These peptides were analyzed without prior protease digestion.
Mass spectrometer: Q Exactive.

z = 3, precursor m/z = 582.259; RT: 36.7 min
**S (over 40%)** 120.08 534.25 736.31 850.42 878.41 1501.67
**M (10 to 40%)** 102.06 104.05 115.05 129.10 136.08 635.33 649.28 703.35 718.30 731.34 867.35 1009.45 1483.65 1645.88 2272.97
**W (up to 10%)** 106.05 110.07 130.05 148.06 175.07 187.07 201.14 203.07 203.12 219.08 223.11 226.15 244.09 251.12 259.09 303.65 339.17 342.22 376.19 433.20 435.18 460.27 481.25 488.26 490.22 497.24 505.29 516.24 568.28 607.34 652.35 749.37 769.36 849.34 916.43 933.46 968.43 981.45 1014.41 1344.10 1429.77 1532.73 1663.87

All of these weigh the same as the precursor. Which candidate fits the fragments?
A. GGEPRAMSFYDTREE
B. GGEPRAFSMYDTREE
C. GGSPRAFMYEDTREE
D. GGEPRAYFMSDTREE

D, that is, GGEPRAYFMSDTREE. Totals of matched b and y ions: 9 for A, 9 for B, 5 for C and 15 for D.

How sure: 99%
Fragment ions:
ion	m/z
y1	148.06
y3	433.20
y4	534.25
y5	649.28
y6	736.31
y7	867.35
y8	1014.41
y12	1501.67
b2	115.05
b3	244.09
b5	497.24
b6	568.28
b7	731.34
b8	878.41
b9	1009.45
y1-H2O	130.05
y2-H2O	259.09
y4-H2O	516.24
y6-H2O	718.30
y7-H2O	849.34
y12-H2O	1483.65
a7	703.35
a8	850.42
a9	981.45
int. SD-CO	175.07
int. GE	187.07
int. SD	203.07
int. MS	219.08
int. PRAY	488.26
int. PRAYF	635.33
imm(E)	102.06
imm(M)	104.05
imm(F)	120.08
imm(Y)	136.08